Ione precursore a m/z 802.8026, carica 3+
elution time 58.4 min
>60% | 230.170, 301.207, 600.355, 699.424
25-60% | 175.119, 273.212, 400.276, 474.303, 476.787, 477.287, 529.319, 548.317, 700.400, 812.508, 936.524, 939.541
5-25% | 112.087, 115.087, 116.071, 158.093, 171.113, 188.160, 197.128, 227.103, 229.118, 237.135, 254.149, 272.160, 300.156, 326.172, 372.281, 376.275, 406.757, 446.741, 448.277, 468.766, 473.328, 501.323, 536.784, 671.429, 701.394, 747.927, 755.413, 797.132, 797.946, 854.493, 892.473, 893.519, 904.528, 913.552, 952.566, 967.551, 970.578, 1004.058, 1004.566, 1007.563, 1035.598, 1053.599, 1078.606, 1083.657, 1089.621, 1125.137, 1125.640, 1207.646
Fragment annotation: y1+ = 175.119, y4+ = 474.303, y6+ = 700.400, y10++ = 548.317, y15++ = 797.946, y16++ = 854.493, y18++ = 939.541, y19++ = 1004.058, y20++ = 1053.599, b1+ = 301.207, b2+ = 400.276, b3+ = 529.319, b4+ = 600.355, b5+ = 699.424, b6+ = 812.508, b7+ = 913.552, b8+ = 970.578, b9+ = 1083.657, y1-NH3+ = 158.093, y8-NH3+ = 936.524, y8-NH3++ = 468.766, y9-NH3+ = 1007.563, y10-NH3+ = 1078.606, y11-NH3+ = 1207.646, b8-H2O+ = 952.566, b16-H2O++ = 893.519, a1+ = 273.212, a2+ = 372.281, a3+ = 501.323, a5+ = 671.429, p-NH3+++ = 797.132, internal-AV = 171.113, internal-PE = 227.103, internal-VE = 229.118, internal-LTG-H2O = 254.149, internal-LTG = 272.160, internal-VEA = 300.156, internal-PEV = 326.172, imm(R-NH3) = 112.087, whole tag = 230.170
Hits:
  [TMT6plex]-AVEAVLTGLVEAAPRPEVLSR	0.99
Mods: a TMT 6/10/11-plex tag on the N-terminus; Elemental formula: C104[13C]4H185N28[15N]O32; Cleavages seen: 13 of 20; Stretches of unproven order: V10-E11, A12-R15, P16-E17, V18-S20

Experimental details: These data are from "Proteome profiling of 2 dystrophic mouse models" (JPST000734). The sample derives from Mus musculus. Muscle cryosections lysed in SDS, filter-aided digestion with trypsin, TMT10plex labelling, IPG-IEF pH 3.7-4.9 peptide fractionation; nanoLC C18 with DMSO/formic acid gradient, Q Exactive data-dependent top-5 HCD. Digested with trypsin. Run on Q Exactive, fragmented with HCD.